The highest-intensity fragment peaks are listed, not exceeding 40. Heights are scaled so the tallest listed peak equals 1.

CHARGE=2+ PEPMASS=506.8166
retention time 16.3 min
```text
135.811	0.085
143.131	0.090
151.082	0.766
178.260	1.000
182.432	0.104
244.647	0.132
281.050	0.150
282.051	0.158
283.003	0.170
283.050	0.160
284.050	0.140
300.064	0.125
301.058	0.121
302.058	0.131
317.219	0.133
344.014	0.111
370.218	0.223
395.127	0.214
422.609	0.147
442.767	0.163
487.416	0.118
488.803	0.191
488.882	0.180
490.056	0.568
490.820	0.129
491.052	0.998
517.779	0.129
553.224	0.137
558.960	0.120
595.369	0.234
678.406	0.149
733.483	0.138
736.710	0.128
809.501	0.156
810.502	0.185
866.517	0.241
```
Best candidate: RVNPKTIGK, 90%
PTMs: none; Chemical formula: C44H81N15O12; Bonds covered: 5 of 8; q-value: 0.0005; Taxon: Homo sapiens; Neutral mass: 1011.619 Da
Ion assignments: 317.219 (y3), 370.218 (b3), 595.369 (b5), 809.501 (b7), 866.517 (b8), 678.406 (b6-H2O)

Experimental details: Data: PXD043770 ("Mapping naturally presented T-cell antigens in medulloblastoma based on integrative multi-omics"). organism=Homo sapiens. Conditions of this sample: material: brain tumor tissue; clinical group: medulloblastoma; extract: HLA class I immunoprecipitation (W6/32). Which protease was used? None; the peptides were measured undigested. Instrument: Orbitrap Fusion Lumos (fragmentation by CID).